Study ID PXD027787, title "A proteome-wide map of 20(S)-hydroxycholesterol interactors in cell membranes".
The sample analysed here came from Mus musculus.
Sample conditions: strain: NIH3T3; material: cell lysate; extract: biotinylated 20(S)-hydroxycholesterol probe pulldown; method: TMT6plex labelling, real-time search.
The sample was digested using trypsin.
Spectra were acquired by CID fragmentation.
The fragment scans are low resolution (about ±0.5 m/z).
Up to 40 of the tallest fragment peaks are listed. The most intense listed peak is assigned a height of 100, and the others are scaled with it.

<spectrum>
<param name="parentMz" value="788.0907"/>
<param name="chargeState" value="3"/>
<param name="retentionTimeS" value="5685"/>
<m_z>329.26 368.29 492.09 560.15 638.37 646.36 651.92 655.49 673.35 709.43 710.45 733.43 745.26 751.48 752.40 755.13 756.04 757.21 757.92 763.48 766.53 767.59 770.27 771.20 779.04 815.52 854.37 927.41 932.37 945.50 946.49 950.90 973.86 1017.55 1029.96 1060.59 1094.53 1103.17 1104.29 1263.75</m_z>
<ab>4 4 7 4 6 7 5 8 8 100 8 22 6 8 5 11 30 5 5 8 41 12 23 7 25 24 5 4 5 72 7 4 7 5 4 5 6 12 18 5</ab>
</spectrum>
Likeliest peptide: [TMT6plex]-VVARPPPVGAEDPDVTASAER
Estimated confidence: confident
PTMs: a TMT 6/10/11-plex tag on the N-terminus
Theoretical neutral mass: 2361.2491 Da
Precursor error: +0.5 ppm
Share of listed intensity explained: 30%
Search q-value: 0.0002
Protein match: Induced myeloid leukemia cell differentiation protein Mcl-1 homolog (Mcl1, P97287)
Location: 56-76
Protein's organism: Mus musculus
Peaks accounted for: y7 at 733.43; y9 +PD at 945.50; y10 +D at 1060.59; y17++ at 854.37; y20++ +VAR at 1017.55; b1 +[TMT6plex]-V at 329.26; b4 +VAR at 655.49; b11++ at 651.92; b14++ +DPD at 815.52; b20++ at 1094.53; y9-H2O at 927.41; b4-NH3 at 638.37